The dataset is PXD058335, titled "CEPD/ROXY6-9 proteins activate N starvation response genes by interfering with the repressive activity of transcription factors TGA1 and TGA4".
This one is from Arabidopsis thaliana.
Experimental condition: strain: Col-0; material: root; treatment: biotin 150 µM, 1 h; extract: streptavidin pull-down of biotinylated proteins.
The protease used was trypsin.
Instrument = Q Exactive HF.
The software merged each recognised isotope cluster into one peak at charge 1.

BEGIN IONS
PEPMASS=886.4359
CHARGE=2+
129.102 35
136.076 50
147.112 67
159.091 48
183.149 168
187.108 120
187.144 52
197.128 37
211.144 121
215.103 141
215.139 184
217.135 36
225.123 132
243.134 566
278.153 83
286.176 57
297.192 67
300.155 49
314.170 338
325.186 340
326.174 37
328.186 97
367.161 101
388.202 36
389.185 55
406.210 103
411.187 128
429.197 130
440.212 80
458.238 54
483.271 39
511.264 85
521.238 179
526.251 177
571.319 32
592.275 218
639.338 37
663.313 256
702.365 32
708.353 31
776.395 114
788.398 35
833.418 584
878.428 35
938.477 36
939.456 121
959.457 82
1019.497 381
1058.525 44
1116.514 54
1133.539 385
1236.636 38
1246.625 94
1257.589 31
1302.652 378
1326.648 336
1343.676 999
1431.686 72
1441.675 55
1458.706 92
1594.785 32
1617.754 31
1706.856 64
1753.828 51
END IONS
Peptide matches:
1. [Formyl]-TLADPLNWGLAADQMK 0.80
2. T[Formyl]LADPLNWGLAADQMK 0.10
Annotation (best match):
y1-H2O 129.102
y1 147.112
W immonium 159.091
int PL-CO 183.149
int PL 211.144
a2 215.139
b2-H2O 225.123
b2 243.134
y2 278.153
a3 286.176
int LAD 300.155
b3 314.170
int PLN 325.186
y3-H2O 388.202
y3-NH3 389.185
y3 406.210
b4-H2O 411.187
b4 429.197
int DPLN 440.212
int PLNW 511.264
y4 521.238
b5 526.251
y5 592.275
b6 639.338
y6 663.313
y7 776.395
y8 833.418
b8 939.456
y9 1019.497
y10-NH3 1116.514
y10 1133.539
y11 1246.625
y12-NH3 1326.648
y12 1343.676
y13-NH3 1441.675
y13 1458.706